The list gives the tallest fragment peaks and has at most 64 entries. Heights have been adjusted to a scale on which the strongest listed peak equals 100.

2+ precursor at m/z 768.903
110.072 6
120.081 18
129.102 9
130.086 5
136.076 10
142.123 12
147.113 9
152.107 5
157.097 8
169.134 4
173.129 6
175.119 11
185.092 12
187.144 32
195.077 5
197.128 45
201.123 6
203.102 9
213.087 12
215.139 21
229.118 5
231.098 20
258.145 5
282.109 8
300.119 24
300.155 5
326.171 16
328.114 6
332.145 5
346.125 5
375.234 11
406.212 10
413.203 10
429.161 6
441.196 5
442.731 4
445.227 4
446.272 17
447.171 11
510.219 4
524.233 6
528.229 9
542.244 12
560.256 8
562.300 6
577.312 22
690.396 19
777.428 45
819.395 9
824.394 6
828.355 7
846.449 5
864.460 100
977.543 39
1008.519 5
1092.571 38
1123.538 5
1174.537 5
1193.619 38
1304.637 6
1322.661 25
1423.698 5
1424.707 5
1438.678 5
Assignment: ITETDLSSLMASIR
ID confidence: 99%
Formula: C64H113N17O24S | Intensity explained: 70% | Cleavages seen: 12 of 13 | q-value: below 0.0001 | Protein's organism: Dicentrarchus labrax | Observed mass: 1535.791 Da | Order not shown by the fragments: S12-I13
Annotation:
m/z 175.119: y1 +R
m/z 375.234: y3 +SI
m/z 446.272: y4 +A
m/z 577.312: y5 +M
m/z 690.396: y6 +L
m/z 777.428: y7 +S
m/z 864.460: y8 +S
m/z 977.543: y9 +L
m/z 1092.571: y10 +D
m/z 1193.619: y11 +T
m/z 1322.661: y12 +E
m/z 1423.698: y13 +T
m/z 215.139: b2 +IT
m/z 445.227: b4 +ET
m/z 560.256: b5 +D
m/z 846.449: y8-H2O
m/z 197.128: b2-H2O
m/z 326.171: b3-H2O
m/z 542.244: b5-H2O
m/z 187.144: a2
m/z 173.129: internal-LS-CO
m/z 201.123: internal-LS
m/z 203.102: internal-TE-CO
m/z 213.087: internal-TE-H2O
m/z 229.118: internal-DL
m/z 231.098: internal-TE
m/z 328.114: internal-ETD-H2O
m/z 332.145: internal-TET
m/z 346.125: internal-ETD
m/z 447.171: internal-TETD
m/z 1424.707: y13 iso1

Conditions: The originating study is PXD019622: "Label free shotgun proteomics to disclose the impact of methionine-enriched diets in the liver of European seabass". The sample was prepared from Dicentrarchus labrax. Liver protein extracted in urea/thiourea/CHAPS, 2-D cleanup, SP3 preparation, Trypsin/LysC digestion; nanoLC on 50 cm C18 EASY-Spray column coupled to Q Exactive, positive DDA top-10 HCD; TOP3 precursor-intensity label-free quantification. Sample details: material: liver; time: 85 days of feeding. Digestion enzyme: trypsin. The instrument was Q Exactive.